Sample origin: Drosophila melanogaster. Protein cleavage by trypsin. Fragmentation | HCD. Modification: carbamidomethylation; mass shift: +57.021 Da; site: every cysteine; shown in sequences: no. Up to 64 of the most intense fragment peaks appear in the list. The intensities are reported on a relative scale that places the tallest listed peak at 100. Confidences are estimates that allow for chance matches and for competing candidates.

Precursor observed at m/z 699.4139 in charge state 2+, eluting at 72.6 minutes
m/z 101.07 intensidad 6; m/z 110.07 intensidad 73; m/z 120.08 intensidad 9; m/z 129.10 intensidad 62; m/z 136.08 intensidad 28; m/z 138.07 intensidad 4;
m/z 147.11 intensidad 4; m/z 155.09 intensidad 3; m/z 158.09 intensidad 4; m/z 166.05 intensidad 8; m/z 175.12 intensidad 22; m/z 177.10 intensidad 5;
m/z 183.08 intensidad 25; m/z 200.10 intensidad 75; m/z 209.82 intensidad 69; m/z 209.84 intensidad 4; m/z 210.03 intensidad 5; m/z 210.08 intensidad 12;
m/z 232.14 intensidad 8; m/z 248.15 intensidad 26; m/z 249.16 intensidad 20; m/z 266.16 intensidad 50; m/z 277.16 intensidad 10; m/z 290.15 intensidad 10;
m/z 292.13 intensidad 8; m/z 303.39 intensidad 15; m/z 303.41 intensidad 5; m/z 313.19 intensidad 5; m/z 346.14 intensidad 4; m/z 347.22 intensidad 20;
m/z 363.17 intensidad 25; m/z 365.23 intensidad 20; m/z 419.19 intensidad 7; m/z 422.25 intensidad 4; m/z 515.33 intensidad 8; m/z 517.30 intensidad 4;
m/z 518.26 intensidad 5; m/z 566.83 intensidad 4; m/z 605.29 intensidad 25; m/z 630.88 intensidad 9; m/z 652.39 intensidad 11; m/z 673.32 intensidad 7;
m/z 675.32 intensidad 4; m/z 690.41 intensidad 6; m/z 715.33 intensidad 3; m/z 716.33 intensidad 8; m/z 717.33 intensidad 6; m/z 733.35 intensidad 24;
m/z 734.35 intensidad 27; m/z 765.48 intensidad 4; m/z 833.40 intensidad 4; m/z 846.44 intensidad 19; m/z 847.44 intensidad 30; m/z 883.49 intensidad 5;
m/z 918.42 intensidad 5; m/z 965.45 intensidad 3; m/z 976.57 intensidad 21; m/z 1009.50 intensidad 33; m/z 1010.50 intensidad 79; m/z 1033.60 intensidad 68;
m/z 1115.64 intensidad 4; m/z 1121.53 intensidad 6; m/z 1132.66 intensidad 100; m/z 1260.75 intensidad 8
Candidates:
#1 HKVGPNLHGLIGR: very strong, 99%
Modified residues: none | Bonds covered: 9 of 12 | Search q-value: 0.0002 | Neutral mass: 1396.813 Da
Labelled peaks:
m/z 101.07 intensidad 6 (?); m/z 110.07 intensidad 73 (immonium H); m/z 120.08 intensidad 9 (?); m/z 129.10 intensidad 62 (?); m/z 136.08 intensidad 28 (?); m/z 138.07 intensidad 4 (?);
m/z 147.11 intensidad 4 (?); m/z 155.09 intensidad 3 (?); m/z 158.09 intensidad 4 (y1-NH3); m/z 166.05 intensidad 8 (?); m/z 175.12 intensidad 22 (y1); m/z 177.10 intensidad 5 (?);
m/z 183.08 intensidad 25 (?); m/z 200.10 intensidad 75 (?); m/z 209.82 intensidad 69 (?); m/z 209.84 intensidad 4 (?); m/z 210.03 intensidad 5 (?); m/z 210.08 intensidad 12 (?);
m/z 232.14 intensidad 8 (y2); m/z 248.15 intensidad 26 (b2-H2O); m/z 249.16 intensidad 20 (?); m/z 266.16 intensidad 50 (b2); m/z 277.16 intensidad 10 (?); m/z 290.15 intensidad 10 (?);
m/z 292.13 intensidad 8 (?); m/z 303.39 intensidad 15 (?); m/z 303.41 intensidad 5 (?); m/z 313.19 intensidad 5 (?); m/z 346.14 intensidad 4 (?); m/z 347.22 intensidad 20 (b3-H2O);
m/z 363.17 intensidad 25 (?); m/z 365.23 intensidad 20 (b3); m/z 419.19 intensidad 7 (?); m/z 422.25 intensidad 4 (b4); m/z 515.33 intensidad 8 (y5); m/z 517.30 intensidad 4 (y10++);
m/z 518.26 intensidad 5 (?); m/z 566.83 intensidad 4 (y11++); m/z 605.29 intensidad 25 (?); m/z 630.88 intensidad 9 (y12++); m/z 652.39 intensidad 11 (y6); m/z 673.32 intensidad 7 (?);
m/z 675.32 intensidad 4 (?); m/z 690.41 intensidad 6 (prec-H2O++); m/z 715.33 intensidad 3 (?); m/z 716.33 intensidad 8 (?); m/z 717.33 intensidad 6 (?); m/z 733.35 intensidad 24 (?);
m/z 734.35 intensidad 27 (?); m/z 765.48 intensidad 4 (y7); m/z 833.40 intensidad 4 (?); m/z 846.44 intensidad 19 (?); m/z 847.44 intensidad 30 (?); m/z 883.49 intensidad 5 (b8);
m/z 918.42 intensidad 5 (?); m/z 965.45 intensidad 3 (?); m/z 976.57 intensidad 21 (y9); m/z 1009.50 intensidad 33 (?); m/z 1010.50 intensidad 79 (?); m/z 1033.60 intensidad 68 (y10);
m/z 1115.64 intensidad 4 (y11-NH3); m/z 1121.53 intensidad 6 (?); m/z 1132.66 intensidad 100 (y11); m/z 1260.75 intensidad 8 (y12)